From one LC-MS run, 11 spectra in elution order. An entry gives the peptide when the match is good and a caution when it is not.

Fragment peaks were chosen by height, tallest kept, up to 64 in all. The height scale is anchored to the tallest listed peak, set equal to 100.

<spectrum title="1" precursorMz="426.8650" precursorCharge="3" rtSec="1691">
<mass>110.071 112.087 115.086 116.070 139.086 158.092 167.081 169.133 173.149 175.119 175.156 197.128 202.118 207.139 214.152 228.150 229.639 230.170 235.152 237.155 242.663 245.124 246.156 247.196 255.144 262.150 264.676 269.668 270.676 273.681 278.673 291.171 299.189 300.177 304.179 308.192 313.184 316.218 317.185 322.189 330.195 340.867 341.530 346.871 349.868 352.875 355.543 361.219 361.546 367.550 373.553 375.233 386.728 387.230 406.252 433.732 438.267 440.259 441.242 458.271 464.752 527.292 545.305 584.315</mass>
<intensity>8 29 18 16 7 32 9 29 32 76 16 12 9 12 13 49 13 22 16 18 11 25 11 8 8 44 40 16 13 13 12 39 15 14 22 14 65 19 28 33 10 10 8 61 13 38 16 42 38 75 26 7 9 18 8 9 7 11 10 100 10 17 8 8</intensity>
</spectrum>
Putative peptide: [+229.1629]-S[+79.9663]RTS[+79.9663]PVSR (0.85); [+229.1629]-S[+79.9663]RT[+79.9663]SPVSR (0.05); [+229.1629]-SRT[+79.9663]S[+79.9663]PVSR (0.05)
Bond coverage: 4 of 7
Annotated peaks for the first candidate: {"y1": 175.119, "y2": 262.150, "y3": 361.219, "y4": 458.271, "y4^2+": 229.639, "y1-17": 158.092, "y2-17": 245.124, "y4-18": 440.259, "y4-17": 441.242, "y5-98": 527.292, "b2-98^2+": 228.150, "b3-98^2+": 278.673, "imm. R-17": 112.087, "whole tag": 230.170}

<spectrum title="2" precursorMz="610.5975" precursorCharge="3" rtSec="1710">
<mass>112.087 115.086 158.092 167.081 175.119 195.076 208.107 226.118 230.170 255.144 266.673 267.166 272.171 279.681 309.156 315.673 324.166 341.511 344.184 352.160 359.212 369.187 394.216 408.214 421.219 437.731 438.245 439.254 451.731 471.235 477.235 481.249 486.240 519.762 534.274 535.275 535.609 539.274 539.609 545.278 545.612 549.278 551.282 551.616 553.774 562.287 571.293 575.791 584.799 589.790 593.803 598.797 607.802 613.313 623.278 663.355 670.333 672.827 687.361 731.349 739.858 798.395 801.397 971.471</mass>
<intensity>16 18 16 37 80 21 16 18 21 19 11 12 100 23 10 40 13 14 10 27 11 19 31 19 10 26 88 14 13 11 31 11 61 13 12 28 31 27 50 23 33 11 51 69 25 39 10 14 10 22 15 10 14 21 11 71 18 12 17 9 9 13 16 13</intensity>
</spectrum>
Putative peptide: [+229.1629]-ERDGQSS[+79.9663]PQPS[+79.9663]PR (0.95)
Bond coverage: 7 of 12
Annotated peaks: {"y1": 175.119, "y2": 272.171, "b1": 359.212, "b3^2+": 315.673, "b4": 687.361, "b4^2+": 344.184, "b5^2+": 408.214, "b6^2+": 451.731, "y1-17": 158.092, "y2-17": 255.144, "y4-98": 438.245, "y6-98": 663.355, "b3-17": 613.313, "b4-17": 670.333, "b5-17": 798.395, "b7-98": 971.471, "b7-98^2+": 486.240, "b9-98^2+": 598.797, "imm. R-17": 112.087, "whole tag": 230.170}

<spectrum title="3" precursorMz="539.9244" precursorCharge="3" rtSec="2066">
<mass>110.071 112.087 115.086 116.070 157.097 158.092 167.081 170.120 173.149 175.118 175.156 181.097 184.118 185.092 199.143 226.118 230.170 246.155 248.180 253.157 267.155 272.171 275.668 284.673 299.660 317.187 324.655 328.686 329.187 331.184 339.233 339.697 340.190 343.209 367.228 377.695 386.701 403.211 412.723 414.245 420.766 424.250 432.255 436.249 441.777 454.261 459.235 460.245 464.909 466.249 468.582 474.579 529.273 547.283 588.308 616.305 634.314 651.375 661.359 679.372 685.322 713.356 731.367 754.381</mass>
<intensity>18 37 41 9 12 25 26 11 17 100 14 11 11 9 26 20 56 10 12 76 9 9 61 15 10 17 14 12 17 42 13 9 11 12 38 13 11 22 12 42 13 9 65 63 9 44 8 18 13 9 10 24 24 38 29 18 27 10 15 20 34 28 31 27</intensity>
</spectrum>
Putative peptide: [+229.1629]-HGVHM[+15.9949]MVAT[+79.9663]PGR (0.45); [+229.1629]-HGVHMM[+15.9949]VAT[+79.9663]PGR (0.40)
Annotated peaks for the first candidate: {"y1": 175.118, "b1": 367.228, "b1^2+": 184.118, "b2": 424.250, "y1-17": 158.092, "b3-18^2+": 253.157, "a1": 339.233, "imm. H": 110.071, "imm. R-17": 112.087, "whole tag": 230.170}

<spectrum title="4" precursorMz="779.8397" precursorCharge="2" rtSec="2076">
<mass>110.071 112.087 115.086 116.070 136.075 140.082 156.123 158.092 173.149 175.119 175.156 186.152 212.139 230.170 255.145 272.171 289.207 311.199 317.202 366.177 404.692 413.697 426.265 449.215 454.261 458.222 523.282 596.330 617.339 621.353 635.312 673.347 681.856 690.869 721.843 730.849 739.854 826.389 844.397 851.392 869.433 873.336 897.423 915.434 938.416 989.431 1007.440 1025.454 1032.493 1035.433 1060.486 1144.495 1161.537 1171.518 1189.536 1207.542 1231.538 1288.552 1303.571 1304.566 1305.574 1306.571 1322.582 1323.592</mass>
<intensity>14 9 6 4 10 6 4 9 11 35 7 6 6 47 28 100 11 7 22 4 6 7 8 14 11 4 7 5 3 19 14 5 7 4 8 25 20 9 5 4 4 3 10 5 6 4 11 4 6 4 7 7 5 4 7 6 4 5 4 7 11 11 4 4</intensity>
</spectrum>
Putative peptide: [+229.1629]-SHS[+79.9663]SSEAYEPR (0.98)
Bond coverage: 7 of 10
Annotated peaks: {"y1": 175.119, "y2": 272.171, "y5": 635.312, "y7": 851.392, "y8": 938.416, "b1": 317.202, "b2": 454.261, "y1-17": 158.092, "y2-17": 255.145, "y9-98": 1007.440, "y10-98": 1144.495, "b3-98": 523.282, "b6-98": 826.389, "b6-98^2+": 413.697, "b7-98": 897.423, "b7-98^2+": 449.215, "b8-98": 1060.486, "b9-98": 1189.536, "a1": 289.207, "a2": 426.265, "p-98^2+": 730.849, "imm. H": 110.071, "imm. R-17": 112.087, "imm. Y": 136.075, "whole tag": 230.170}

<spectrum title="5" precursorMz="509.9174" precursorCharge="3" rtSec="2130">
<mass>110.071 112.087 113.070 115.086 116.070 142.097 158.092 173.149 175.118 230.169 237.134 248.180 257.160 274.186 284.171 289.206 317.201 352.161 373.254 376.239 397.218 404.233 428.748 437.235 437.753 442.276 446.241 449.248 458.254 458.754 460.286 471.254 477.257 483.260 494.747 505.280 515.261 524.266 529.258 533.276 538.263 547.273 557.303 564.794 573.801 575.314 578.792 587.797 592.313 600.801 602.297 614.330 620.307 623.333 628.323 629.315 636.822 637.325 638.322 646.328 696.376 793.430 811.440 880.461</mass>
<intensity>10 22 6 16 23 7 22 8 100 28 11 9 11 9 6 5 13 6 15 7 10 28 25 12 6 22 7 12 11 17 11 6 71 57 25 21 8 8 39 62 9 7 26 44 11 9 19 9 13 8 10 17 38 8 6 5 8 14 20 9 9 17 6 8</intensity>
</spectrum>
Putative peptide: [+229.1629]-SSESPRDS[+79.9663]VVR (0.98)
Bond coverage: 9 of 10
Annotated peaks: {"y1": 175.118, "y2": 274.186, "y3": 373.254, "b1": 317.201, "b2": 404.233, "b3": 533.276, "b4": 620.307, "b6^2+": 437.235, "b7^2+": 494.747, "y1-17": 158.092, "y2-17": 257.160, "y4-98": 442.276, "y5-98": 557.303, "y8-98^2+": 449.248, "b3-18": 515.261, "b4-18": 602.297, "b8-98^2+": 529.258, "b9-98^2+": 578.792, "b10-98^2+": 628.323, "a1": 289.206, "a2": 376.239, "a3": 505.280, "a4": 592.313, "p-98^3+": 477.257, "imm. R-17": 112.087, "whole tag": 230.169}

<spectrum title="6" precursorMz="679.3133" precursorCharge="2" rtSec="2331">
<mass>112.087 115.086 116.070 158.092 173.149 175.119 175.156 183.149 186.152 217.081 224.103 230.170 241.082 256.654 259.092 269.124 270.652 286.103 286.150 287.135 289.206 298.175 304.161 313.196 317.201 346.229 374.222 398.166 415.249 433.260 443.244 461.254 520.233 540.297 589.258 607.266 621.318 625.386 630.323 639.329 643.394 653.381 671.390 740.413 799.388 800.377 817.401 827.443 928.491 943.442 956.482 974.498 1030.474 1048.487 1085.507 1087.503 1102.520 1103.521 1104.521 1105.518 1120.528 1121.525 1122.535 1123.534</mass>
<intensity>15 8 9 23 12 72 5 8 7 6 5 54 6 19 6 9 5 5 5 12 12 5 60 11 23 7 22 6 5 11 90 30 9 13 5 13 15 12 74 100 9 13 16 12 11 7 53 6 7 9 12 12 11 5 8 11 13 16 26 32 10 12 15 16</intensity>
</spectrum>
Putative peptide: [+229.1629]-SGS[+79.9663]PISSEER (0.99)
Bond coverage: 7 of 9
Annotated peaks: {"y1": 175.119, "y2": 304.161, "y4": 520.233, "y5": 607.266, "y7": 817.401, "b1": 317.201, "b2": 374.222, "y1-17": 158.092, "y2-18": 286.150, "y2-17": 287.135, "y5-18": 589.258, "y7-18": 799.388, "y7-17": 800.377, "y9-98": 943.442, "b3-98": 443.244, "b4-98": 540.297, "b5-98": 653.381, "b6-98": 740.413, "b7-98": 827.443, "b8-98": 956.482, "a1": 289.206, "a2": 346.229, "p-98^2+": 630.323, "int(SE)": 217.081, "int(EE-18)": 241.082, "int(EE)": 259.092, "int(PIS)": 298.175, "imm. R-17": 112.087, "whole tag": 230.170}

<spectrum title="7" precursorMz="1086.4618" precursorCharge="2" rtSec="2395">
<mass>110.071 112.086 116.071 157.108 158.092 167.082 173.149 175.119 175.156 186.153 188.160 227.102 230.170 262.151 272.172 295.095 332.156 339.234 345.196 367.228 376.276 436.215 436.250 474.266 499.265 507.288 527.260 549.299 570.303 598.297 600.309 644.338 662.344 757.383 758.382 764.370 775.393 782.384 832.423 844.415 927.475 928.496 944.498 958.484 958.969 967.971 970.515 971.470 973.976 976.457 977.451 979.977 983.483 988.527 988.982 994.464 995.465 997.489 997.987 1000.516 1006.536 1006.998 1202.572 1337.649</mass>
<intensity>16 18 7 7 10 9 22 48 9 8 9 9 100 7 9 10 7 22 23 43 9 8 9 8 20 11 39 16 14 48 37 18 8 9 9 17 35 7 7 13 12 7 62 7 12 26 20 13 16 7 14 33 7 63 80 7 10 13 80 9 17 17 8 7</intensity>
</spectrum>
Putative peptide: [+229.1629]-HC[+57.0215]APS[+79.9663]PDRS[+79.9663]PELSSSR (0.99)
Bond coverage: 8 of 15
Annotated peaks: {"y1": 175.119, "y2": 262.151, "y4": 436.215, "y5": 549.299, "y7": 775.393, "b1": 367.228, "b2": 527.260, "b3": 598.297, "y1-18": 157.108, "y1-17": 158.092, "y3-17": 332.156, "y7-18": 757.383, "y8-98": 844.415, "y9-98": 1000.516, "b5-98": 764.370, "b7-98": 976.457, "a1": 339.234, "a2": 499.265, "a3": 570.303, "imm. H": 110.071, "imm. R-17": 112.086, "whole tag": 230.170}

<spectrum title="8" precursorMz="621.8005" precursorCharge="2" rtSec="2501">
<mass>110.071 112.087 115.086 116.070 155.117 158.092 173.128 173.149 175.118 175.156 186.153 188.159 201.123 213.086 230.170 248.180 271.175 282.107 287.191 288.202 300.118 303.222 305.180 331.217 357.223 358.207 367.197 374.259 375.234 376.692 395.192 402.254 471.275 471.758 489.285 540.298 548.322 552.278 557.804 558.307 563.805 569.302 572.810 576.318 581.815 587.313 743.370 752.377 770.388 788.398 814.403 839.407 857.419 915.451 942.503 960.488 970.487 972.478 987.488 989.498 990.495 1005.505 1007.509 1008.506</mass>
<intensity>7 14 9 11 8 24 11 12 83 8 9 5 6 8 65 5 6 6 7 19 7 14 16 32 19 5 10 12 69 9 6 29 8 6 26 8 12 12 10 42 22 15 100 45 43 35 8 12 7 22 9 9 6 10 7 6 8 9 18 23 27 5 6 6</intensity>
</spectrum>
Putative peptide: [+229.1629]-TASS[+79.9663]PDSLR (0.95)
Bond coverage: 7 of 8
Annotated peaks: {"y1": 175.118, "y2": 288.202, "y3": 375.234, "y5": 587.313, "b1": 331.217, "b2": 402.254, "b3": 489.285, "y1-17": 158.092, "y2-17": 271.175, "y3-18": 357.223, "y3-17": 358.207, "y5-18": 569.302, "y7-98": 743.370, "y8-98": 814.403, "b3-18": 471.275, "b4-98": 558.307, "b6-98": 770.388, "b7-98": 857.419, "a1": 303.222, "a2": 374.259, "p-98^2+": 572.810, "int(SL-28)": 173.128, "int(SL)": 201.123, "int(PD)": 213.086, "int(PDS-18)": 282.107, "int(PDS)": 300.118, "imm. R-17": 112.087, "whole tag": 230.170}

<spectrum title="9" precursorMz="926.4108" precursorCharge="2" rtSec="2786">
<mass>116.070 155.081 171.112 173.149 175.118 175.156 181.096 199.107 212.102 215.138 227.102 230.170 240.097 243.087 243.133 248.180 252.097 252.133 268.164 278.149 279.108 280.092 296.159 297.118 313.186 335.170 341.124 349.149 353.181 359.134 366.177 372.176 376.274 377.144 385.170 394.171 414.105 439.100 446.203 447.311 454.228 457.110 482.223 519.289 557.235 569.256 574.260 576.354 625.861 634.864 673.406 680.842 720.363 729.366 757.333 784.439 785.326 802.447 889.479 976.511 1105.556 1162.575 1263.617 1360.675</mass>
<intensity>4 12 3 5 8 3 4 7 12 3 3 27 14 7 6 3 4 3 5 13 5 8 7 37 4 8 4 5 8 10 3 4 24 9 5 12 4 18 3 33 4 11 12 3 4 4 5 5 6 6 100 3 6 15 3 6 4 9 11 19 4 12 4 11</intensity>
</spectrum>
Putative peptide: [+42.0106]-S[+79.9663]QGPPTGESSEPEAK[+229.1629] (0.99)
Bond coverage: 12 of 14
Annotated peaks: {"y1": 376.274, "y2": 447.311, "y3": 576.354, "y4": 673.406, "y5": 802.447, "y6": 889.479, "y7": 976.511, "y8": 1105.556, "y9": 1162.575, "y10": 1263.617, "y11": 1360.675, "y11^2+": 680.842, "y12^2+": 729.366, "y5-18": 784.439, "y12-18^2+": 720.363, "b2-98": 240.097, "b3-98": 297.118, "b4-98": 394.171, "int(GP)": 155.081, "int(PT-28)": 171.112, "int(PT-18)": 181.096, "int(PT)": 199.107, "int(EP)": 227.102, "int(GPP)": 252.133, "int(PPT-18)": 278.149, "int(PPT)": 296.159, "int(GPPT)": 353.181, "int(PTGE)": 385.170, "int(PPTGE)": 482.223, "int(PPTGES)": 569.256, "whole tag": 230.170}

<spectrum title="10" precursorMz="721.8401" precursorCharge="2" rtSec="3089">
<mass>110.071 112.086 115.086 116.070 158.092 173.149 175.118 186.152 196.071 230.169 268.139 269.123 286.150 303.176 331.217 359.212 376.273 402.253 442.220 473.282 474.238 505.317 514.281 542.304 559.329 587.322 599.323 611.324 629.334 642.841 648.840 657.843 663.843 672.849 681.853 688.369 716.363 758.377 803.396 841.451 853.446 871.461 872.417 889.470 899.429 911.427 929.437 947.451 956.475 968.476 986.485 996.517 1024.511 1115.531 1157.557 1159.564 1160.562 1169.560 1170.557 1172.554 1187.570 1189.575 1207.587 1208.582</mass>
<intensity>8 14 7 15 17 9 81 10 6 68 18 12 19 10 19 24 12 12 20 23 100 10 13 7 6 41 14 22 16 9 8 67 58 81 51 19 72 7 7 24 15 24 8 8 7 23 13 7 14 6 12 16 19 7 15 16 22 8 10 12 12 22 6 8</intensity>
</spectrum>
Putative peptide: [+229.1629]-EDLESS[+79.9663]GLQR (0.99)
Bond coverage: 8 of 9
Annotated peaks: {"y1": 175.118, "y2": 303.176, "y4": 473.282, "b1": 359.212, "b2": 474.238, "b3": 587.322, "b4": 716.363, "b5": 803.396, "y1-17": 158.092, "y2-17": 286.150, "y5-98": 542.304, "y6-98": 629.334, "y7-98": 758.377, "y8-98": 871.461, "y9-98": 986.485, "b6-98": 872.417, "b7-98": 929.437, "a1": 331.217, "a3": 559.329, "a4": 688.369, "p-98^2+": 672.849, "imm. R-17": 112.086, "whole tag": 230.169}

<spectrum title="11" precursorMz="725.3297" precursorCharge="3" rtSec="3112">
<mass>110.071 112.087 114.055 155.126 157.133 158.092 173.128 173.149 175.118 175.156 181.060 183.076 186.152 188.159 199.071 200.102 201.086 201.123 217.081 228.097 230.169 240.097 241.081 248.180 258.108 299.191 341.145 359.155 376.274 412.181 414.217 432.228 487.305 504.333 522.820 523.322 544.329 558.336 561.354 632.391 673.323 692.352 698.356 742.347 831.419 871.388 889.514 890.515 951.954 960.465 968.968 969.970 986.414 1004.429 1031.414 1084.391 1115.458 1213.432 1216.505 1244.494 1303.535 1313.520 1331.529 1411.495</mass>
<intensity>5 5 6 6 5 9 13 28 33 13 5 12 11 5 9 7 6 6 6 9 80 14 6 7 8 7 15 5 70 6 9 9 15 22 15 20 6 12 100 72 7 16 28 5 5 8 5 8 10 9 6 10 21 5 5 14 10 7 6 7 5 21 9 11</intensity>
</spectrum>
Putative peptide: [+42.0106]-ASGTASRS[+79.9663]EDEESLAGQK[+229.1629] (0.90); [+42.0106]-ASGTAS[+79.9663]RSEDEESLAGQK[+229.1629] (0.05)
Bond coverage: 11 of 17
Annotated peaks for the first candidate: {"y1": 376.274, "y2": 504.333, "y3": 561.354, "y4": 632.391, "b1": 114.055, "b2": 201.086, "b3": 258.108, "b4": 359.155, "b7": 673.323, "b10": 1084.391, "b11": 1213.432, "y2-17": 487.305, "y3-17": 544.329, "b2-18": 183.076, "b3-18": 240.097, "b4-18": 341.145, "b5-18": 412.181, "b8-98": 742.347, "b9-98": 871.388, "b10-98": 986.414, "b11-98": 1115.458, "b12-98": 1244.494, "b13-98": 1331.529, "b13-18": 1411.495, "int(SL-28)": 173.128, "int(ES-18)": 199.071, "int(SL)": 201.123, "int(ES)": 217.081, "imm. R-17": 112.087, "whole tag": 230.169}

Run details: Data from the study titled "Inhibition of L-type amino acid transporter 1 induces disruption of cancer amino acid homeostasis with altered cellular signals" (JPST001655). Species sampled: Homo sapiens. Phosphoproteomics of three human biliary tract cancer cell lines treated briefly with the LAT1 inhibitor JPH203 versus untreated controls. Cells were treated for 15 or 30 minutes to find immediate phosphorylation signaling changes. Sample details: material: biliary tract cancer cells; strain: KKU-100; time: 15 min; extract: Fe(III)-IMAC phosphopeptide enrichment. The enzyme used for digestion was trypsin. The experiment used Q Exactive as its mass spectrometer.